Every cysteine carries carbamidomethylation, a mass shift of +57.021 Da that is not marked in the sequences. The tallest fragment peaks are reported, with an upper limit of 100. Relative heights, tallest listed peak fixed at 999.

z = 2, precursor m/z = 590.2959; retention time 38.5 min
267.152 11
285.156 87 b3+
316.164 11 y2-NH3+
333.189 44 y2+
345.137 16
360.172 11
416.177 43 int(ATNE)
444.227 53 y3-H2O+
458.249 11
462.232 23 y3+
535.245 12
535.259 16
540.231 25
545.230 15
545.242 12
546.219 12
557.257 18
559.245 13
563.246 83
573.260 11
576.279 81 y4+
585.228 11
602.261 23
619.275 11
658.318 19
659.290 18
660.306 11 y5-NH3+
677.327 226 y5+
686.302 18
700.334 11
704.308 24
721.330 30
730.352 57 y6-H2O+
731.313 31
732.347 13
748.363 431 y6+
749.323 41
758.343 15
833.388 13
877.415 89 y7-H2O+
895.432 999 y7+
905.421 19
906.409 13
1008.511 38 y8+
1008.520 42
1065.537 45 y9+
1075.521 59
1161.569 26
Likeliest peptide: NGIFATNEWK
Posterior probability: 99%
Monoisotopic mass: 1178.5720 Da | Explained intensity: 76% | Cleavages seen: 8 of 9 | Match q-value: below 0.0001

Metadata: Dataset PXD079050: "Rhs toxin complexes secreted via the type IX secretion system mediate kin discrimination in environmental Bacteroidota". The material is from Chryseobacterium nematophagum. The sample: material: culture supernatant (secreted proteins); genotype: wild type; time: overnight culture; extract: TCA precipitation. The peptides result from digestion with trypsin. The mass spectrometer used for acquisition was timsTOF HT.